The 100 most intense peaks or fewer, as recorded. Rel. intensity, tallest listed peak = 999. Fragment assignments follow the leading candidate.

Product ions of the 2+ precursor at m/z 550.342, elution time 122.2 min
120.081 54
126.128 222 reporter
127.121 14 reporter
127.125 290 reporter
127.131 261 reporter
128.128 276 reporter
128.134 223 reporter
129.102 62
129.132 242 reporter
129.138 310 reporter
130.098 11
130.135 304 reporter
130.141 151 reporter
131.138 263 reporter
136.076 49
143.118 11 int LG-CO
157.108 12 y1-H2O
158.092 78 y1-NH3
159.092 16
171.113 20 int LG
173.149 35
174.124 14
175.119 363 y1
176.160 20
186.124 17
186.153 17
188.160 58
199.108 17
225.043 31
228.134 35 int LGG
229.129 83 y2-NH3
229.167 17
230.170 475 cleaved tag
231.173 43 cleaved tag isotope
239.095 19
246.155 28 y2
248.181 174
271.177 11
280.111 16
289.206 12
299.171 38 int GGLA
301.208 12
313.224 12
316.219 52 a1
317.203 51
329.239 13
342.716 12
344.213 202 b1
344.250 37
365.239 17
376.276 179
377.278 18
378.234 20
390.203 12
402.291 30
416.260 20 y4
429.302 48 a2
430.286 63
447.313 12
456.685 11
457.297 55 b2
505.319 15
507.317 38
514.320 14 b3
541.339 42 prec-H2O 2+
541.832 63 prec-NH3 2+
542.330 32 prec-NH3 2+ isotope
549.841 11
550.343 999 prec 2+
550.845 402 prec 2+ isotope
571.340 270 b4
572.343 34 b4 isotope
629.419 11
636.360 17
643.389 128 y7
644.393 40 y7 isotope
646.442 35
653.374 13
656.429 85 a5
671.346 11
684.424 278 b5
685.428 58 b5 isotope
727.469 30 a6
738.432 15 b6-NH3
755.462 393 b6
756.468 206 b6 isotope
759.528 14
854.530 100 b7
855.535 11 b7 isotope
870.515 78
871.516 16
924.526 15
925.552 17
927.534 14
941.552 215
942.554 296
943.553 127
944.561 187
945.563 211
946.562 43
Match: [TMT6plex]-NLGGLAVAR
Probability correct: 0.99
Next best: none found
Share of listed intensity explained: 74% | Bonds covered: 8 of 8 | Species: Homo sapiens | Measured neutral mass: 1098.669 Da | Specificity: one end was not made by the enzyme | Order taken from the database: none

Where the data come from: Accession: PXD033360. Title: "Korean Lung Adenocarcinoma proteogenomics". The origin of the sample is Homo sapiens. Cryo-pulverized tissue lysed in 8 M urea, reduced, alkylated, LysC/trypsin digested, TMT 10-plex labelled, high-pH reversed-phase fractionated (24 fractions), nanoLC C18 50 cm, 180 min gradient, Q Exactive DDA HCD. Conditions of this sample: material: lung tissue; clinical group: never-smoker lung adenocarcinoma without EGFR or ALK alteration; extract: tryptic peptides, high-pH reversed-phase fraction, global proteome; fraction: 9. Proteins were cut into peptides with trypsin. The measurements used Q Exactive as the mass spectrometer and HCD for fragmentation.